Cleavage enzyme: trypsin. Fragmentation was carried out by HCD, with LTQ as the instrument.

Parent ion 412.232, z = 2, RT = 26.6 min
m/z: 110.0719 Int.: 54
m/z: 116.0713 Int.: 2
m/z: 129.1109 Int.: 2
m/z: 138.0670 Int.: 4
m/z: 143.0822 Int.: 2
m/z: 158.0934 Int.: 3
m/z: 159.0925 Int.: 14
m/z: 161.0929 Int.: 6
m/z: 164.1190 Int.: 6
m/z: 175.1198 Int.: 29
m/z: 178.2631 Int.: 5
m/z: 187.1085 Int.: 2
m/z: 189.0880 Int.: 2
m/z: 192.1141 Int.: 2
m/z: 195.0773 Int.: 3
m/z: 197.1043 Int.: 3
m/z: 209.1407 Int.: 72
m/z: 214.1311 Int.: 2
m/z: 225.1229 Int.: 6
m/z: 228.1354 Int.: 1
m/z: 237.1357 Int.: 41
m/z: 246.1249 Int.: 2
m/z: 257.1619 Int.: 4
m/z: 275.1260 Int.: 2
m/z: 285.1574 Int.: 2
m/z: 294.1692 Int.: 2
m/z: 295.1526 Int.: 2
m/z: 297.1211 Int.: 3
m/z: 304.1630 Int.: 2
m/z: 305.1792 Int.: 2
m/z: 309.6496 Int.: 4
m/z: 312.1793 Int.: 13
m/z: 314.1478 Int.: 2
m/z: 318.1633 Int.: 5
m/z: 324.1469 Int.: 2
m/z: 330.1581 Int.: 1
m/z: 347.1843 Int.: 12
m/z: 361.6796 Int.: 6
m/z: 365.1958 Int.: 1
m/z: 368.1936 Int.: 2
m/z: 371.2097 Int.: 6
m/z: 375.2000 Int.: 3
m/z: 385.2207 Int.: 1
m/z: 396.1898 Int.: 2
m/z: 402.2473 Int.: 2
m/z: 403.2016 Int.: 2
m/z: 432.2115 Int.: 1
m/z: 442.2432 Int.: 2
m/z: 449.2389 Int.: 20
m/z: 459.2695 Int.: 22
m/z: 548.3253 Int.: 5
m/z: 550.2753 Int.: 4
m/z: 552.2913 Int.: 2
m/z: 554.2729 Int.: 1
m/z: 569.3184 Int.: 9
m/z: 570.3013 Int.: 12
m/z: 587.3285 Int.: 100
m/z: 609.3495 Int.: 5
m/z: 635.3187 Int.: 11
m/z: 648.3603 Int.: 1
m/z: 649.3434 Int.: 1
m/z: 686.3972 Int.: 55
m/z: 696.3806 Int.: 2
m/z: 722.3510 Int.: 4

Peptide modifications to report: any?
No, none to report.

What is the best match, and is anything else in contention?
HVQGGAVR
Conf.: secure

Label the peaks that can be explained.
Imm-H = 110.07 | y1-NH3 = 158.09 | y1 = 175.12 | a2 = 209.14 | int(VQ) = 228.14 | b2 = 237.14 | y2-NH3 = 257.16 | int(VQG) = 285.16 | y6 2+ = 294.17 | int(QGGA) = 314.15 | b3-H2O = 347.18 | b3 = 365.20 | y4-NH3 = 385.22 | y4 = 402.25 | y5-NH3 = 442.24 | y5 = 459.27 | b6 = 550.28 | y6-NH3 = 570.30 | y6 = 587.33 | b7 = 649.34 | y7 = 686.40

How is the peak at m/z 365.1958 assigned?
The signal at m/z 365.1958 is annotated b3: the first 3 residues (HVQ), charge 1+.